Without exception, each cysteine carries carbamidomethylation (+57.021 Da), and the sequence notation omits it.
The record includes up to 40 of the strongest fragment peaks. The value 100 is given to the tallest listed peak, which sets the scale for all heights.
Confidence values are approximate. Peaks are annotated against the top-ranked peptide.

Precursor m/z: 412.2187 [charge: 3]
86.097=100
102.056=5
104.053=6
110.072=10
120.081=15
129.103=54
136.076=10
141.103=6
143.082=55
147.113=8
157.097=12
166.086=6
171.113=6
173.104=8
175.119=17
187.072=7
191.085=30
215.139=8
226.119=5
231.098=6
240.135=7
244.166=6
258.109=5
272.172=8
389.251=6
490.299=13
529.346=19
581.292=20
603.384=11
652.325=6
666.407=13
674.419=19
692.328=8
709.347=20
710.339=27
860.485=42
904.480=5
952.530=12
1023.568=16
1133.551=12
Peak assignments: y1 +K at 147.113, y3 +NK at 389.251, y4 +T at 490.299, y5 +L at 603.384, y6 +A at 674.419, y8 +GE at 860.485, y1-18 at 129.103, a2 at 191.085, int(GEA) at 258.109, imm(L/I) at 86.097, imm(E) at 102.056, imm(M) at 104.053
Candidate: SMGVGEALTNKK 99%
Mods: none
Elemental formula: C51H91N15O18S
Mass error: -3.6 ppm
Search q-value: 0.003
Measured neutral mass: 1233.634 Da
Peptide ends: one end was not made by the enzyme
Order not shown by the fragments: S1-V4, G5-E6, N10-K11

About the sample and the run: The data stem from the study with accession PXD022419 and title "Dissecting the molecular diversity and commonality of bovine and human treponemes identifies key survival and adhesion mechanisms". Sample conditions: organism: Treponema phagedenis; material: cell pellet. The proteins had been digested by trypsin. Mass spectrometer used: Q Exactive.